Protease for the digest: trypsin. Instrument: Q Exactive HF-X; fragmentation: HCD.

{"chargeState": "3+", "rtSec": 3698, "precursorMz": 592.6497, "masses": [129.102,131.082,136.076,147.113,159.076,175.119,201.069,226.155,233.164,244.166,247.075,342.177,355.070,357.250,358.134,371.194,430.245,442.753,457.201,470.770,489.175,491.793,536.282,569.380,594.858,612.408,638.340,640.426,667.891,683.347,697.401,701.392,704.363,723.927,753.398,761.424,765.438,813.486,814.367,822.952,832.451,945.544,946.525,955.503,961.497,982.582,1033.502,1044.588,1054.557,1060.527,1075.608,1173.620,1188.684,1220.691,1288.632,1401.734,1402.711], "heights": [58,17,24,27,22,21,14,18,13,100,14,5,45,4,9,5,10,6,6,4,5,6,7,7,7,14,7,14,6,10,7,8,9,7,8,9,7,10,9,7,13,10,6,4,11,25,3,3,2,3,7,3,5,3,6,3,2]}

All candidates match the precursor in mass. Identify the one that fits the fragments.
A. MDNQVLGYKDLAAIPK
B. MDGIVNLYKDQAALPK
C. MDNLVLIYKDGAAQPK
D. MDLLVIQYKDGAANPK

The answer is A.

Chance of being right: 99%
Peak identities: [(147.113, "y1"), (244.166, "y2"), (357.250, "y3"), (612.408, "y6"), (1075.608, "y10"), (594.858, "y11(2+)"), (765.438, "y14(2+)"), (822.952, "y15(2+)"), (247.075, "b2"), (489.175, "b4"), (129.102, "y1-H2O"), (226.155, "y2-H2O"), (342.177, "int NQV"), (358.134, "int DNQ"), (371.194, "int DLAA"), (457.201, "int DNQV"), (136.076, "immonium Y")]